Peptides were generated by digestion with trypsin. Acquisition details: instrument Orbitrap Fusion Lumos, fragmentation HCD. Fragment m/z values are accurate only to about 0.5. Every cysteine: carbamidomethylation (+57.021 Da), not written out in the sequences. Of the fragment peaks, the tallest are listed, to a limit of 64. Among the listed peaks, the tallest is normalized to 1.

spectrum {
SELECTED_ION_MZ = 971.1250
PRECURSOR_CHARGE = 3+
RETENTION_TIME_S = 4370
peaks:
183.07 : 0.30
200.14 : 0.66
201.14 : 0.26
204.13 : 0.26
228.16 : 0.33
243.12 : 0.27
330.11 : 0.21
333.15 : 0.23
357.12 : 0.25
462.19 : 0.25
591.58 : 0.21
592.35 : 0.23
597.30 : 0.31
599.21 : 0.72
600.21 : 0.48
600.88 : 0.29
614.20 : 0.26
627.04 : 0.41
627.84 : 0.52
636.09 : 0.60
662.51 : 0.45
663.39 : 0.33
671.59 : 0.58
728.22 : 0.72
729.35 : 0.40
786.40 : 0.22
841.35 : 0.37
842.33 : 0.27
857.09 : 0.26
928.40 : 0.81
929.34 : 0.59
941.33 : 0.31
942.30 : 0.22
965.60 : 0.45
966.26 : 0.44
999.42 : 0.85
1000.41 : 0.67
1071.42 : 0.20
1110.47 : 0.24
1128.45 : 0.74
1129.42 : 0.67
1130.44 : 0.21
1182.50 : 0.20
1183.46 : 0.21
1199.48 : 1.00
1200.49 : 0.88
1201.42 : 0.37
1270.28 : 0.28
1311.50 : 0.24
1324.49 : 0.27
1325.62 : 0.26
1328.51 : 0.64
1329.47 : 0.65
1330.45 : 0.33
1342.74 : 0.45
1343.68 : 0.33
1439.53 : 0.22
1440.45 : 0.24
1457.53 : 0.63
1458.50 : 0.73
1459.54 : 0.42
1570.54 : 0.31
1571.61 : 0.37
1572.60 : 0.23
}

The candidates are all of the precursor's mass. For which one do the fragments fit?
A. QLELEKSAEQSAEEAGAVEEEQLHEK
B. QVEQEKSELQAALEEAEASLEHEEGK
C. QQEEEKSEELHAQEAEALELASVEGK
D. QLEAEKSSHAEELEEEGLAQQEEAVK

B, that is, QVEQEKSELQAALEEAEASLEHEEGK.

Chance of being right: 90%
Assignments: 204.13 = y2+, 333.15 = y3+, 462.19 = y4+, 599.21 = y5+, 728.22 = y6+, 841.35 = y7+, 928.40 = y8+, 999.42 = y9+, 1128.45 = y10+, 1328.51 = y12+, 1457.53 = y13+, 1570.54 = y14+, 1342.74 = y24++, 228.16 = b2+, 357.12 = b3+, 243.12 = b4++, 614.20 = b5+, 1071.42 = b9+, 1110.47 = y10-H2O+, 1311.50 = y12-NH3+, 1439.53 = y13-H2O+, 941.33 = b8-NH3+, 1324.49 = b12-NH3+, 200.14 = a2+, 857.09 = b15++ or y16++, 1182.50 = b10-NH3+ or y11-NH3+, 1199.48 = y11+ or b10+, 929.34 = y8+ M+1, 942.30 = b8-NH3+ M+1, 1000.41 = y9+ M+1, 1129.42 = y10+ M+1, 1325.62 = b12-NH3+ M+1, 1329.47 = y12+ M+1, 1571.61 = y14+ M+1